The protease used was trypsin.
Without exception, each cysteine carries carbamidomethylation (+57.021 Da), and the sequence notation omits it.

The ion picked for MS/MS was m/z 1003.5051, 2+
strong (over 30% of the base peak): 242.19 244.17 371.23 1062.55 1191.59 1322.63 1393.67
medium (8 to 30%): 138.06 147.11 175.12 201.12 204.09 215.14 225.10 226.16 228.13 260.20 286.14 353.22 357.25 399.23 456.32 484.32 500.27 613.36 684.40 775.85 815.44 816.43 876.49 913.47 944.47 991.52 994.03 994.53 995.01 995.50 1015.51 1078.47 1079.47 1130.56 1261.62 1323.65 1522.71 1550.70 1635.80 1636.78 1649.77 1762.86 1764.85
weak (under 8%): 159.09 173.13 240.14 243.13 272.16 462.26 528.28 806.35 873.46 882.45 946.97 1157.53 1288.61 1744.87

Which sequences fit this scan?
1. LKEIEAMEADGTFDVLPK: high, 90%

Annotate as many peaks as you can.
147.11	y1
215.14	EI-CO internal
226.16	y2-H2O
242.19	b2
243.13	EI internal
244.17	y2
353.22	b3-H2O
357.25	y3
371.23	b3
456.32	y4
484.32	b4
500.27	KEIE internal
613.36	b5
684.40	b6
775.85	b14++
815.44	b7
876.49	y8
944.47	b8
946.97	y17++
991.52	y9
995.01	precursor-NH3++
1015.51	b9
1062.55	y10
1130.56	b10
1191.59	y11
1288.61	b12
1322.63	y12
1393.67	y13
1522.71	y14
1550.70	b14
1635.80	y15
1649.77	b15
1744.87	b16-H2O
1762.86	b16
1764.85	y16

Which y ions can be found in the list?
y1, y2, y3, y4, y8, y9, y10, y11, y12, y13, y14, y15, y16 and y17.

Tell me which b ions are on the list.
b2, b3, b4, b5, b6, b7, b8, b9, b10, b12, b14, b15 and b16.

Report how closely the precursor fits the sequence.
Calculated m/z: 1003.5112; error: -6.1 ppm.

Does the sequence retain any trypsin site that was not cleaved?
Number missed: 1, directly after K2.